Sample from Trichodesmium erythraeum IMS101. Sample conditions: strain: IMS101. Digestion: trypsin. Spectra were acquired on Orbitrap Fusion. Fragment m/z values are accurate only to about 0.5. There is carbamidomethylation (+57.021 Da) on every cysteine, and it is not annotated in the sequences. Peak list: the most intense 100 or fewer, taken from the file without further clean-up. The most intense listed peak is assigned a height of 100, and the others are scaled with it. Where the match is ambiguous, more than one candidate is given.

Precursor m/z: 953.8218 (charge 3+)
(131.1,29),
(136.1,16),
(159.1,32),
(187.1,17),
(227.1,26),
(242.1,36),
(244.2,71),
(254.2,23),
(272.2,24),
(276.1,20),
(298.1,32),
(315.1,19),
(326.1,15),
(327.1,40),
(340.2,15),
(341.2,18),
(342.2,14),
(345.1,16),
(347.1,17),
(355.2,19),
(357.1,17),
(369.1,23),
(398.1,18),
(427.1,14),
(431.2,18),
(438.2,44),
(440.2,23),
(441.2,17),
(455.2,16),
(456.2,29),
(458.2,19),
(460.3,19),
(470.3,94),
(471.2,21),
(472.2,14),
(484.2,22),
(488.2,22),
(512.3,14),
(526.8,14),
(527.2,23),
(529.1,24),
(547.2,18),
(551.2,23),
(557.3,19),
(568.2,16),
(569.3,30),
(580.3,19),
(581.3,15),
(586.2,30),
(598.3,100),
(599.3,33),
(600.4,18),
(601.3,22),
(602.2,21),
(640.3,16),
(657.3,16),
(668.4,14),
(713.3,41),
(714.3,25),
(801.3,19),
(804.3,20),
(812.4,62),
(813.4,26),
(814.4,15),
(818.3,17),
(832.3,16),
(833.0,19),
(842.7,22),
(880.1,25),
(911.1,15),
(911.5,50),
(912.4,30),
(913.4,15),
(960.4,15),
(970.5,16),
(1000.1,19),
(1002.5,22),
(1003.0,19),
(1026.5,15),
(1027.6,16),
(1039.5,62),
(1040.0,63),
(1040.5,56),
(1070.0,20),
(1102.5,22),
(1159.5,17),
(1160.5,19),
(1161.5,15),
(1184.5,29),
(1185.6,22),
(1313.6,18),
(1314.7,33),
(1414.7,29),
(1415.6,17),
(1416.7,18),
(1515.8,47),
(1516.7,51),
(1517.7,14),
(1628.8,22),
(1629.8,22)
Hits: {"SALQN[Deamidated]AASIAGM[Oxidation]VLTTECIVVDKPEPK": "moderate, 80%", "SALQ[Deamidated]NAASIAGM[Oxidation]VLTTECIVVDKPEPK": "very weak, 15%"}
The peaks do not settle the modification site.
Neutral mass: 2858.444 Da
Fragment ions (best match):
m/z 131.1: a2
m/z 159.1: b2
m/z 187.1: y3 2+
m/z 227.1: y2-NH3
m/z 244.2: y2
m/z 272.2: b3
m/z 355.2: y3-H2O
m/z 357.1: y6 2+
m/z 470.3: y4
m/z 471.2: y4 M+1
m/z 568.2: b6-H2O
m/z 569.3: b6-NH3
m/z 580.3: y5-H2O
m/z 586.2: b6
m/z 598.3: y5
m/z 599.3: y5 M+1
m/z 640.3: b7-NH3
m/z 657.3: b7
m/z 713.3: y6
m/z 714.3: y6 M+1
m/z 812.4: y7
m/z 813.4: y7 M+1
m/z 911.5: y8
m/z 912.4: y8 M+1
m/z 1002.5: y18 2+
m/z 1102.5: y20 2+
m/z 1184.5: y10
m/z 1185.6: y10 M+1
m/z 1313.6: y11
m/z 1414.7: y12
m/z 1415.6: y12 M+1
m/z 1515.8: y13
m/z 1516.7: y13 M+1
m/z 1628.8: y14
m/z 1629.8: y14 M+1